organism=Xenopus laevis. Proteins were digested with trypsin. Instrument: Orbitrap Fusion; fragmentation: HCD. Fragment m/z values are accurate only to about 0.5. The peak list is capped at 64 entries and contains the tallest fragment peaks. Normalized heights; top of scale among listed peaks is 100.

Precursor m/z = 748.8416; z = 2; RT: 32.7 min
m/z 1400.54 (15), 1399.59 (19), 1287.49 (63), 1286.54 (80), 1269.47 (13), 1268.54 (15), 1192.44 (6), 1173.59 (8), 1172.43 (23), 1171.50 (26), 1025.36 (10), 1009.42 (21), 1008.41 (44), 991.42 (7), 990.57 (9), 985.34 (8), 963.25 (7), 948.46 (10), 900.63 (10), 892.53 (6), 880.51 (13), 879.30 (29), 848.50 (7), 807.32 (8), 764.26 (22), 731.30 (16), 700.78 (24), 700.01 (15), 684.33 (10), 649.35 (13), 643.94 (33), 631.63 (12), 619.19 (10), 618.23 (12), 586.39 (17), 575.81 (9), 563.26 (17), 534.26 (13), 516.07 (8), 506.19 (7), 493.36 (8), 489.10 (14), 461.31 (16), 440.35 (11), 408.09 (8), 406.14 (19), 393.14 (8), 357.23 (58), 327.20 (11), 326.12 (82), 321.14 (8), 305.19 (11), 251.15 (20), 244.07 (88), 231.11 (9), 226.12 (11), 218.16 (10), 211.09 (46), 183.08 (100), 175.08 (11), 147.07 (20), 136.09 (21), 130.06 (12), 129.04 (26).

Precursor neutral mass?
1495.669 Da. Working: subtract the proton mass 1.00728 from the m/z, then multiply by 2.

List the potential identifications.
PLDYEDDDKTSAK
P(correct): 0.99

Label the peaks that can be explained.
m/z 129.04: y1-H2O
m/z 136.09: imm(Y)
m/z 147.07: y1
m/z 183.08: a2
m/z 211.09: b2
m/z 218.16: y2
m/z 305.19: y3
m/z 326.12: b3
m/z 406.14: y4
m/z 440.35: y8^2
m/z 489.10: b4
m/z 534.26: y5
m/z 586.39: y10^2
m/z 618.23: b5
m/z 643.94: y11^2
m/z 649.35: y6
m/z 700.78: y12^2
m/z 764.26: y7
m/z 879.30: y8
m/z 963.25: b8
m/z 1008.41: y9
m/z 1009.42: y9 M+1
m/z 1171.50: y10
m/z 1172.43: y10 M+1
m/z 1192.44: b10
m/z 1268.54: y11-H2O
m/z 1286.54: y11
m/z 1287.49: y11 M+1
m/z 1399.59: y12
m/z 1400.54: y12 M+1

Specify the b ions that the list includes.
b2, b3, b4, b5, b8 and b10.

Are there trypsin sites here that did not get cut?
1, after K9.